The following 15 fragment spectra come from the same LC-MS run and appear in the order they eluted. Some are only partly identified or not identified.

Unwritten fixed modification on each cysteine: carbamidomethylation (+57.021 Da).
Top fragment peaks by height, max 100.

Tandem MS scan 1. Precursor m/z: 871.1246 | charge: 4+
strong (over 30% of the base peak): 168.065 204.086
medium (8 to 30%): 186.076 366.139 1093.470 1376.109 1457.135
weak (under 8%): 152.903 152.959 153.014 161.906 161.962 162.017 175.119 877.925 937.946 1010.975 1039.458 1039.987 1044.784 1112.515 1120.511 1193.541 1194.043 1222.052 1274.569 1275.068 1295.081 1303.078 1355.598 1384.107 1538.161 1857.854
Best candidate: unknown

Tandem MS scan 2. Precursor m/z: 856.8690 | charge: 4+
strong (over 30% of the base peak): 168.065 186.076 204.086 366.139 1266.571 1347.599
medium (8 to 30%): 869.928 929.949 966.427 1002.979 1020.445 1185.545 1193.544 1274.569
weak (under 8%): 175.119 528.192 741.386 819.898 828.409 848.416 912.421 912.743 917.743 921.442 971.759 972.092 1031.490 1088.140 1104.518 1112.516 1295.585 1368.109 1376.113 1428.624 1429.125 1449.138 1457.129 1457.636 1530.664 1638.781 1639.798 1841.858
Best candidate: unknown

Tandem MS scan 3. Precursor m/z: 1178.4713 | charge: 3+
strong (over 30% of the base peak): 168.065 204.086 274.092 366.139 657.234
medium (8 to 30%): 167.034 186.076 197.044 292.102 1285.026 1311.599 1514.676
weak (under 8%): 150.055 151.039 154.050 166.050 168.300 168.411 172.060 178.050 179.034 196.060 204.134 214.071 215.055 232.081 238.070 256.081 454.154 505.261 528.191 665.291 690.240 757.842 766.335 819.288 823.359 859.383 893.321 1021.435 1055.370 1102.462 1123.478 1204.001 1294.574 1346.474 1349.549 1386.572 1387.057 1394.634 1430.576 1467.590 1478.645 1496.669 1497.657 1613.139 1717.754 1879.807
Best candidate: FLNNGTCTAEGK with an N-glycan of about 2222 Da, composition not settled
ID confidence: 90%
Assigned peaks:
204.134: y2 +GK
505.261: y5 +TAE
665.291: y6 +C
766.335: y7 +T
823.359: y8 +G
168.065: HexNAc-2H2O oxonium
186.076: HexNAc-H2O oxonium
204.086: HexNAc oxonium
274.092: NeuAc-H2O oxonium
292.102: NeuAc oxonium
366.139: HexHexNAc oxonium
528.191: Hex2HexNAc oxonium
657.234: HexHexNAcNeuAc oxonium
757.842: Y1++
859.383: Y2++
1021.435: Y4++
1102.462: Y5++
1311.599: Y0
1514.676: Y1
1717.754: Y2
1879.807: Y3

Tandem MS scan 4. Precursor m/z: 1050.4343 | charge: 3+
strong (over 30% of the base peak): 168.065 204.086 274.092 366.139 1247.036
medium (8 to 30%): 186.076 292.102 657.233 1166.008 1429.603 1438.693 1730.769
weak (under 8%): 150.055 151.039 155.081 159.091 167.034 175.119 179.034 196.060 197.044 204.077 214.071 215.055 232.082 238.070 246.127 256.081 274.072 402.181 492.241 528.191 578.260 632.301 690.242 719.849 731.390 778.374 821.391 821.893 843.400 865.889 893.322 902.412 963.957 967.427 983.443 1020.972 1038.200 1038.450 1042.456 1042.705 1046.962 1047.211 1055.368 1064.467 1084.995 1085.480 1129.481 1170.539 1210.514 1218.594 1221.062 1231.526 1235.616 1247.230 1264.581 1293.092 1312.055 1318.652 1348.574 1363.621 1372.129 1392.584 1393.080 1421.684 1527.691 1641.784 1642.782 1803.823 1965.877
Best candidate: FGYILHTDN(HexNAc4Hex5NeuAc1)R
ID confidence: 90%
Calculated monoisotopic mass: 3148.2865 Da | Error: -1.7 ppm
Assigned peaks:
175.119: y1 +R
731.390: b6
168.065: HexNAc-2H2O oxonium
186.076: HexNAc-H2O oxonium
204.086: HexNAc oxonium
274.092: NeuAc-H2O oxonium
292.102: NeuAc oxonium
366.139: HexHexNAc oxonium
528.191: Hex2HexNAc oxonium
657.233: HexHexNAcNeuAc oxonium
719.849: Y1++
821.391: Y2++
902.412: Y3++
983.443: Y4++
1064.467: Y5++
1235.616: Y0
1438.693: Y1
1641.784: Y2
1803.823: Y3
1965.877: Y4
821.893: Y2++ isotope
1642.782: Y2 isotope

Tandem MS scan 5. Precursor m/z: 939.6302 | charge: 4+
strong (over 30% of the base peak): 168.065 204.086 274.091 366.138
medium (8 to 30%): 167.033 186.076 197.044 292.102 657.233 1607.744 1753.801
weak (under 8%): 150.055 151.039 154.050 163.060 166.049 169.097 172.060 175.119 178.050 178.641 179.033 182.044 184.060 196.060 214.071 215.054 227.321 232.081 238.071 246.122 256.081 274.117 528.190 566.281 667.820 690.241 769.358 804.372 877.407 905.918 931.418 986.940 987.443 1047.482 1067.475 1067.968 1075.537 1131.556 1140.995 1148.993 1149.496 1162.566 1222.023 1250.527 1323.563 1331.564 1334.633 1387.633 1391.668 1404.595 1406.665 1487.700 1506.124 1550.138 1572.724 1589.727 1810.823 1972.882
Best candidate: no reliable match

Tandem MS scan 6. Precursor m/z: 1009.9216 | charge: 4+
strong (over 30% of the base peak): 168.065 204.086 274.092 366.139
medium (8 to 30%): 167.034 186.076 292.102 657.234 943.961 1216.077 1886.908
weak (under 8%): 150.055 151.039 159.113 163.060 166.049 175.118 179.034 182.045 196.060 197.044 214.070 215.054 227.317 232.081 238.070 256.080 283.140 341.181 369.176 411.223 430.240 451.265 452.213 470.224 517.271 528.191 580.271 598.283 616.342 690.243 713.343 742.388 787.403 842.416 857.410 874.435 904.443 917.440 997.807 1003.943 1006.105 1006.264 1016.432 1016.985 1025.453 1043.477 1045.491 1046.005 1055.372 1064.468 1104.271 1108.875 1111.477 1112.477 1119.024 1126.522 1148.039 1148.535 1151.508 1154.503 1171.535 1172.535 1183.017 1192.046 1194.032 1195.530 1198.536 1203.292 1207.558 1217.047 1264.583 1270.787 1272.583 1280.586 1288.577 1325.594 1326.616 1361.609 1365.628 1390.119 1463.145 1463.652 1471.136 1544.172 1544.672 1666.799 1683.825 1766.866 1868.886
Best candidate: LAN(HexNAc4Hex5Fuc1NeuAc2)LTQGEDQYYLR picked at isotope +2
ID confidence: 90%
Calculated monoisotopic mass: 4033.6568 Da
Assigned peaks:
175.118: y1 +R
451.265: y3 +YL
742.388: y5 +QY
857.410: y6 +D
1043.477: y8 +GE
1171.535: y9 +Q
1272.583: y10 +T
1154.503: y9-NH3
168.065: HexNAc-2H2O oxonium
186.076: HexNAc-H2O oxonium
204.086: HexNAc oxonium
274.092: NeuAc-H2O oxonium
292.102: NeuAc oxonium
366.139: HexHexNAc oxonium
528.191: Hex2HexNAc oxonium
657.234: HexHexNAcNeuAc oxonium
842.416: Y0++
943.961: Y1++
1016.985: Y1+Fuc++
1045.491: Y2++
1126.522: Y3++
1207.558: Y4++
1288.577: Y5++
1683.825: Y0
1886.908: Y1
1172.535: y9 isotope

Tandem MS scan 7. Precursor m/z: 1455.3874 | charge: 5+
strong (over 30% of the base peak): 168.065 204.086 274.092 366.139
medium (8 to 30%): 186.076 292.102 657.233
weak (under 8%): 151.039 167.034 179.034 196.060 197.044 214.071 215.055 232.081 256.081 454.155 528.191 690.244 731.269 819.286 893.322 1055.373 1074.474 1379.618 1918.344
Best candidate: no reliable match

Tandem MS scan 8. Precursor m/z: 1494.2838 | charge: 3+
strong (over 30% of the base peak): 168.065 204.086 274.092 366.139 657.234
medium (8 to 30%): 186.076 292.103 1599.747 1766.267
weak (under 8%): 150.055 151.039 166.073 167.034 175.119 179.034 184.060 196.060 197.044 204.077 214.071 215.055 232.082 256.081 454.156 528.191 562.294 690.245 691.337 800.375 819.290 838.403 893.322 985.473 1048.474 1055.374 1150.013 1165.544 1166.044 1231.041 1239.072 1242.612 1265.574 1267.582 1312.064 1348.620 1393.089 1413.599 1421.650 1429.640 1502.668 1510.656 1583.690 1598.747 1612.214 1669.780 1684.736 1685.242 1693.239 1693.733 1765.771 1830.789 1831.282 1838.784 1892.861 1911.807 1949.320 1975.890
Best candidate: none found

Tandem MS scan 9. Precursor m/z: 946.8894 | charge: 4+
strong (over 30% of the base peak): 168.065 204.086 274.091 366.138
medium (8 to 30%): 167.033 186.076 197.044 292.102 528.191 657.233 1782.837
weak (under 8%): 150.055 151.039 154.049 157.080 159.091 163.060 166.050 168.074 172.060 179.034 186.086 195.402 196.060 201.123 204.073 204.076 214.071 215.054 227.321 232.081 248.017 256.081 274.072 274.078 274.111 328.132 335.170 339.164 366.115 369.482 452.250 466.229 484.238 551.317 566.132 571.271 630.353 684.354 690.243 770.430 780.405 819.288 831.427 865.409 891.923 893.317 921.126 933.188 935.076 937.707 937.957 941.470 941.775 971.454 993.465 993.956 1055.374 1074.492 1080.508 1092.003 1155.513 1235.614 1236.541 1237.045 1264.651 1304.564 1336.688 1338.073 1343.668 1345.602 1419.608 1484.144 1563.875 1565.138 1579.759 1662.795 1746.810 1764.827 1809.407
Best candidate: N(HexNAc4Hex5NeuAc2)ETYQLFLSYSSK
ID confidence: 90%
Calculated monoisotopic mass: 3783.5290 Da | Error: -0.1 ppm
Assigned peaks:
484.238: y4
571.271: y5 +S
684.354: y6 +L
831.427: y7 +F
1235.614: y10 +YQL
1336.688: y11 +T
466.229: y4-H2O
168.065: HexNAc-2H2O oxonium
186.076: HexNAc-H2O oxonium
204.086: HexNAc oxonium
274.091: NeuAc-H2O oxonium
292.102: NeuAc oxonium
366.138: HexHexNAc oxonium
528.191: Hex2HexNAc oxonium
657.233: HexHexNAcNeuAc oxonium
891.923: Y1++
993.465: Y2++
1074.492: Y3++
1155.513: Y4++
1236.541: Y5++
1579.759: Y0
1782.837: Y1
201.123: internal LS
1237.045: Y5++ isotope

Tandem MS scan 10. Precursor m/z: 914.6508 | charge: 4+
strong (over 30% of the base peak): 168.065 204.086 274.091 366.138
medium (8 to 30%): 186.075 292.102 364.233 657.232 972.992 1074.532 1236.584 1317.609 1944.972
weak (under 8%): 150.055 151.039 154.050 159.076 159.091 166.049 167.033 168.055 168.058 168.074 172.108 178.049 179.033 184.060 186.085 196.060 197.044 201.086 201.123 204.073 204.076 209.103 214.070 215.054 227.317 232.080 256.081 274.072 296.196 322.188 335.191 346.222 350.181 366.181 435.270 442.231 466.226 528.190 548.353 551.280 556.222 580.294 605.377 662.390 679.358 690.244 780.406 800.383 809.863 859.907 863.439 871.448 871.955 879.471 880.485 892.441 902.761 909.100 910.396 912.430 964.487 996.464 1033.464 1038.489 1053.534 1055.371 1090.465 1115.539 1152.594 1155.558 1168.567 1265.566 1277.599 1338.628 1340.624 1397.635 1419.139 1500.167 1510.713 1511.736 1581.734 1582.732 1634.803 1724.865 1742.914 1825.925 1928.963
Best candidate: LLHALGGDDFLGM(ox)LNR plus an N-glycan near 1898 Da; its composition is open
ID confidence: 90%
Assigned peaks:
364.233: b3 +LLH
435.270: b4 +A
548.353: b5 +L
605.377: b6 +G
662.390: b7 +G
892.441: b9 +DD
1152.594: b11 +FL
346.222: b3-H2O
1338.628: b13-H2O
168.065: HexNAc-2H2O oxonium
186.075: HexNAc-H2O oxonium
204.086: HexNAc oxonium
274.091: NeuAc-H2O oxonium
292.102: NeuAc oxonium
366.138: HexHexNAc oxonium
528.190: Hex2HexNAc oxonium
657.232: HexHexNAcNeuAc oxonium
879.471: Y0++
1155.558: Y2+Fuc++
209.103: internal HA
322.188: internal LHA

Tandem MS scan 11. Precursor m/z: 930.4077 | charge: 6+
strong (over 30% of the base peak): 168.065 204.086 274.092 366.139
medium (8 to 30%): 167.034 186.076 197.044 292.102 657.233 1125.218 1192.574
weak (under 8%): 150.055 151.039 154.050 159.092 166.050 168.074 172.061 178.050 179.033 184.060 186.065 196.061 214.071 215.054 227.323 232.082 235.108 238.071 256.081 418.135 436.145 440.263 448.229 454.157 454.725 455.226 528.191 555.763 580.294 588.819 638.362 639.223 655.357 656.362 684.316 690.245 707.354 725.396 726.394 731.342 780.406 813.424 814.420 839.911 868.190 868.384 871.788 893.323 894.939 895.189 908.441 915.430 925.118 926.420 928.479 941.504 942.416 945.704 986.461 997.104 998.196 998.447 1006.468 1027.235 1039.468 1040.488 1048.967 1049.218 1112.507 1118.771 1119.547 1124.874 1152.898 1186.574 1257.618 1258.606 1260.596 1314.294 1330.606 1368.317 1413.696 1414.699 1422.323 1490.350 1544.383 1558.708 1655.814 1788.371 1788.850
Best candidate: FSLLGHASISCTVEN(HexNAc4Hex5NeuAc2)ETIGVWRPSPPTCEK
ID confidence: 90%
Calculated monoisotopic mass: 5576.4003 Da | Error: +0.4 ppm
Assigned peaks:
731.342: y6
915.430: y8 +PS
1257.618: y10 +WR
1413.696: y12 +GV
707.354: y12++
814.420: y14++ +TI
235.108: b2 +FS
655.357: b6
726.394: b7 +A
813.424: b8 +S
168.065: HexNAc-2H2O oxonium
186.076: HexNAc-H2O oxonium
204.086: HexNAc oxonium
274.092: NeuAc-H2O oxonium
292.102: NeuAc oxonium
366.139: HexHexNAc oxonium
528.191: Hex2HexNAc oxonium
657.233: HexHexNAcNeuAc oxonium
1124.874: Y0+++
1192.574: Y1+++
1314.294: Y3+++
1368.317: Y4+++
1422.323: Y5+++
1788.371: Y1++
159.092: imm W
1414.699: y12 isotope

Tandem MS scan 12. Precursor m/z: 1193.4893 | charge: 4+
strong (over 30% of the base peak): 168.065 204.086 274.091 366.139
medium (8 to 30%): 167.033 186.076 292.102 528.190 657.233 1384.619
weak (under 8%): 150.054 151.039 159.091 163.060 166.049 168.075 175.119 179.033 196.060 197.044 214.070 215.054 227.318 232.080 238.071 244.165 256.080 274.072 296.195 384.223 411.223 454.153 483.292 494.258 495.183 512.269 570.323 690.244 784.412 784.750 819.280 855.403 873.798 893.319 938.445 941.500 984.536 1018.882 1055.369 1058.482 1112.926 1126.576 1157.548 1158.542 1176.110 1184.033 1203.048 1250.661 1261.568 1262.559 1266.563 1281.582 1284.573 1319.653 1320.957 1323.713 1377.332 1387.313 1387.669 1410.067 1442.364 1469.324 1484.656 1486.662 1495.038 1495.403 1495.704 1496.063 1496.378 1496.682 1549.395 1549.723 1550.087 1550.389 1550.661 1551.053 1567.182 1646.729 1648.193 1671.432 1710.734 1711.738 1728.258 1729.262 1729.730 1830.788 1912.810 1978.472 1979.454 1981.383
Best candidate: ALQAVYSM(ox)MSWPDDVPPEGWN(HexNAc4Hex5NeuAc2)R picked at isotope +1
ID confidence: 90%
Calculated monoisotopic mass: 4768.9189 Da
Assigned peaks:
175.119: y1 +R
855.403: y7
1281.582: y11
384.223: b4
483.292: b5 +V
1284.573: b11
1710.734: b15
1266.563: b11-H2O
168.065: HexNAc-2H2O oxonium
186.076: HexNAc-H2O oxonium
204.086: HexNAc oxonium
274.091: NeuAc-H2O oxonium
292.102: NeuAc oxonium
366.139: HexHexNAc oxonium
528.190: Hex2HexNAc oxonium
657.233: HexHexNAcNeuAc oxonium
1384.619: Y1++
1567.182: Y3++
159.091: imm W
1711.738: b15 isotope

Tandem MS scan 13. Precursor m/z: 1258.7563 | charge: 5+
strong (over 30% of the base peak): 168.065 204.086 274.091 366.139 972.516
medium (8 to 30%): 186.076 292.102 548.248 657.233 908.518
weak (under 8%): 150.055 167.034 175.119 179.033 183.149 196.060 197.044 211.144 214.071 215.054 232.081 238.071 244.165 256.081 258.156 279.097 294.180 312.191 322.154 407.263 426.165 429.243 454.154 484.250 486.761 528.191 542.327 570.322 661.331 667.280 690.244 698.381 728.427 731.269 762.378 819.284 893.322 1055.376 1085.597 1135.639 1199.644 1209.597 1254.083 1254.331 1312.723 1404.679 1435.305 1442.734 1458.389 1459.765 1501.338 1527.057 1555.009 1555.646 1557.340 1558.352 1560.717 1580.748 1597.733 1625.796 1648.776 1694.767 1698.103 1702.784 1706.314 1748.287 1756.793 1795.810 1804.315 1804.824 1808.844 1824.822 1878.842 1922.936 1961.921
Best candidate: YNQN(HexNAc4Hex5NeuAc1)FSAGNNENIMEAHVGINGEANLDFLNIPLTIPEM(ox)R
ID confidence: 90%
Calculated monoisotopic mass: 6288.7408 Da | Error: +0.7 ppm
Assigned peaks:
175.119: y1 +R
322.154: y2 +M(ox)
548.248: y4 +PE
661.331: y5 +I
762.378: y6 +T
972.516: y8 +PL
486.761: y8++
1085.597: y9 +I
1199.644: y10 +N
1312.723: y11 +L
667.280: b5
1702.784: b31++
258.156: y2-CH4SO
484.250: y4-CH4SO
698.381: y6-CH4SO
908.518: y8-CH4SO
1135.639: y10-CH4SO
168.065: HexNAc-2H2O oxonium
186.076: HexNAc-H2O oxonium
204.086: HexNAc oxonium
274.091: NeuAc-H2O oxonium
292.102: NeuAc oxonium
366.139: HexHexNAc oxonium
528.191: Hex2HexNAc oxonium
657.233: HexHexNAcNeuAc oxonium
1527.057: Y1+++
1648.776: Y3+++
1756.793: Y5+++
183.149: internal IP-CO
211.144: internal IP
294.180: internal PLT-H2O
312.191: internal PLT

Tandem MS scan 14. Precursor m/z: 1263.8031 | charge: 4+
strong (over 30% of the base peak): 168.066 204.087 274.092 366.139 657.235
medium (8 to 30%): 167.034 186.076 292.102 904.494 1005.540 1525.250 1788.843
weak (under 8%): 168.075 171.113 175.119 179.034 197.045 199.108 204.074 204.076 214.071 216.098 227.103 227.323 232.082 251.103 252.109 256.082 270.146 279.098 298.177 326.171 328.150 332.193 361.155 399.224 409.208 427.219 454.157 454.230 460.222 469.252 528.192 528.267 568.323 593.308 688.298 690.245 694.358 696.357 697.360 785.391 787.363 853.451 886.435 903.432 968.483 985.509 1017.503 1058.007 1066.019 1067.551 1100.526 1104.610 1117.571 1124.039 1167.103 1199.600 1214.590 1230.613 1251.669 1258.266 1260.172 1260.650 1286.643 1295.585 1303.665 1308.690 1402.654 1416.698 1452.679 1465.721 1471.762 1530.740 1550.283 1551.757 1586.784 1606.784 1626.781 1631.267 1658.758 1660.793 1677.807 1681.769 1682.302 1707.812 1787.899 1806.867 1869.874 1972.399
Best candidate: AN(HexNAc4Hex5NeuAc2)LSSQALQM(ox)SLDYGFVTPLTSMSIR picked at isotope +1
ID confidence: 90%
Calculated monoisotopic mass: 5050.1715 Da
Assigned peaks:
175.119: y1 +R
593.308: y5
694.358: y6 +T
904.494: y8 +PL
1005.540: y9 +T
1104.610: y10 +V
1251.669: y11 +F
1308.690: y12 +G
1471.762: y13 +Y
1586.784: y14 +D
785.391: y14-NH3++
168.075: b2-H2O
168.066: HexNAc-2H2O oxonium
186.076: HexNAc-H2O oxonium
204.087: HexNAc oxonium
274.092: NeuAc-H2O oxonium
292.102: NeuAc oxonium
366.139: HexHexNAc oxonium
528.192: Hex2HexNAc oxonium
657.235: HexHexNAcNeuAc oxonium
1525.250: Y1++
1626.781: Y2++
1707.812: Y3++
1788.843: Y4++
1869.874: Y5++
171.113: internal TP-CO
199.108: internal TP
216.098: internal SQ
251.103: internal DY-CO
279.098: internal DY
298.177: internal VTP
399.224: internal PLTS
460.222: internal ALQM(ox)

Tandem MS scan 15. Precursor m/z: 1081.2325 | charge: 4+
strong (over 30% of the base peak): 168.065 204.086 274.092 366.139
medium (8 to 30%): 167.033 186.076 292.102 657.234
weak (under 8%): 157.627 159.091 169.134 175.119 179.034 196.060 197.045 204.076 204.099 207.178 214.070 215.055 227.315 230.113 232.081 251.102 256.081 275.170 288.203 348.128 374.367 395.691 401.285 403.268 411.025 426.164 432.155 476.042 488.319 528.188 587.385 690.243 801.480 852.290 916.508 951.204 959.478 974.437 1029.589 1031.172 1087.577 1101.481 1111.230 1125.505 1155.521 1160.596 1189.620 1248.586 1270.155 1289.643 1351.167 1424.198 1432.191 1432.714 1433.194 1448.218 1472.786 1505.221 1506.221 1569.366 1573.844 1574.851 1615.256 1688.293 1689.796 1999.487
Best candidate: AVN(HexNAc4Hex5Fuc1NeuAc2)ITSENLIDDVVSLIR
ID confidence: 90%
Calculated monoisotopic mass: 4320.8988 Da | Error: +0.5 ppm
Assigned peaks:
175.119: y1 +R
288.203: y2 +I
401.285: y3 +L
488.319: y4 +S
587.385: y5 +V
801.480: y7 +DV
916.508: y8 +D
1029.589: y9 +I
1472.786: y13
1573.844: y14 +T
168.065: HexNAc-2H2O oxonium
186.076: HexNAc-H2O oxonium
204.086: HexNAc oxonium
274.092: NeuAc-H2O oxonium
292.102: NeuAc oxonium
366.139: HexHexNAc oxonium
528.188: Hex2HexNAc oxonium
657.234: HexHexNAcNeuAc oxonium
1087.577: Y1++
1160.596: Y1+Fuc++
1270.155: Y3++
1351.167: Y4++
1432.191: Y5++
1574.851: y14 isotope

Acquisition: Sample conditions: material: plasma. The protease used was trypsin. Fragmentation mode: HCD.